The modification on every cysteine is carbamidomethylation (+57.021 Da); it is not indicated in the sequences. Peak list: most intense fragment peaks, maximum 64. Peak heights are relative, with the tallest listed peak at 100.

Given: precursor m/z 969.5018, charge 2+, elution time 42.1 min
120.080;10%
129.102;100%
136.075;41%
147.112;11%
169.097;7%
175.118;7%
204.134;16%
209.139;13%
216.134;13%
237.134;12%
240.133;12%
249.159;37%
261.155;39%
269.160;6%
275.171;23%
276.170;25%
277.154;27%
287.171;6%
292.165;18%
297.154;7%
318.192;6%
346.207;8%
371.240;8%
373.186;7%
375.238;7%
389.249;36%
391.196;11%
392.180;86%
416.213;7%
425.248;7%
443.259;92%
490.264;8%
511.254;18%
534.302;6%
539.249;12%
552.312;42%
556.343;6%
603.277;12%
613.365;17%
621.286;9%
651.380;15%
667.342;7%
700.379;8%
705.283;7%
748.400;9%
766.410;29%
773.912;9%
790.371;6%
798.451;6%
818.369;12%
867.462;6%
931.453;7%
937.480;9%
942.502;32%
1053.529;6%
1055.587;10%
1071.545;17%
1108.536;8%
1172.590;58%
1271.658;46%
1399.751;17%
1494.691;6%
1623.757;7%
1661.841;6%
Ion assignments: 120.080 [F immonium], 129.102 [y1-H2O+], 136.075 [Y immonium], 147.112 [y1+], 204.134 [y2+], 249.159 [a2+], 261.155 [y3+], 276.170 [int(FK)], 277.154 [b2+], 292.165 [int(YK)], 371.240 [y4-H2O+], 375.238 [int(FKV)], 389.249 [y4+], 391.196 [int(DFK)], 392.180 [b3+], 490.264 [int(DFKV)], 511.254 [a4+], 539.249 [b4+], 552.312 [y5+], 651.380 [y6+], 667.342 [b5+], 700.379 [y13++], 748.400 [b6-H2O+], 766.410 [b6+], 773.912 [y14++], 798.451 [y7+], 867.462 [b7+], 942.502 [y9+], 1053.529 [b9+], 1071.545 [y10+], 1172.590 [y11+], 1271.658 [y12+], 1399.751 [y13+], 1661.841 [y15+]
Possible sequences: {"YLDFKVTEGSFVYKGGK": 0.99}
Modifications: none | Formula: C92H136N20O26 | Mass error: -2.3 ppm | Explained intensity: 70% | Protein's organism: Homo sapiens | Observed mass: 1936.989 Da | Residues the ladder does not order: Y1-L2

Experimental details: Organism of origin: Homo sapiens. Recorded for this sample: clinical group: histologically normal; time: fetal; material: testis; extract: basic reversed-phase peptide fractionation; method: basic reversed-phase fractionation, LTQ Orbitrap Elite; fraction: 21. Protease for the digest: trypsin. Fragmented by HCD.